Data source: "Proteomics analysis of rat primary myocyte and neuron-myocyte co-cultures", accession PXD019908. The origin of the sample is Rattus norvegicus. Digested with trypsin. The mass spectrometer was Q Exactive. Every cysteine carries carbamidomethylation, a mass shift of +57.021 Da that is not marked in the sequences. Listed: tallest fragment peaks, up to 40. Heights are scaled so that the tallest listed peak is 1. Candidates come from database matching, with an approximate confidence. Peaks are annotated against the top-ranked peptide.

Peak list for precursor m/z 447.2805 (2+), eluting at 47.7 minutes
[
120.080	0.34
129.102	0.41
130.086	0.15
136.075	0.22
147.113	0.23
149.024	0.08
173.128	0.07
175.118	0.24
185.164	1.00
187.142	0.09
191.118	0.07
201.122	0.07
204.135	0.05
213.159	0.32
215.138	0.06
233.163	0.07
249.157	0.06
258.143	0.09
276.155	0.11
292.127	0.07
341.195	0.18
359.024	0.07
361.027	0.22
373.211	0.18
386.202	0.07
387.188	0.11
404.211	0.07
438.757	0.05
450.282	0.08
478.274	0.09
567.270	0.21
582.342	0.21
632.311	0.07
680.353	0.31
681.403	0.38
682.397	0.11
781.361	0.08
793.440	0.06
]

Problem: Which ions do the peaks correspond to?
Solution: 185.164 a2; 129.102 y1-H2O; 681.403 y7; 213.159 b2; 147.113 y1; 582.342 y6; 341.195 y3; 130.086 y1-NH3; 204.135 y2

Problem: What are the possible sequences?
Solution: LVVGALHGK (99%)

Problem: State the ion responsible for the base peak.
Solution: m/z 185.164 is labelled a2, which refers to the first 2 residues (LV), charge 1+, minus CO.

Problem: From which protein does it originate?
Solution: COMM domain-containing protein 5 (Commd5, Q9ERR2), residues 54 to 62.

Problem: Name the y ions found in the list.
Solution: y1, y2, y3, y6 and y7.

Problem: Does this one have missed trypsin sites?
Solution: Count: 0.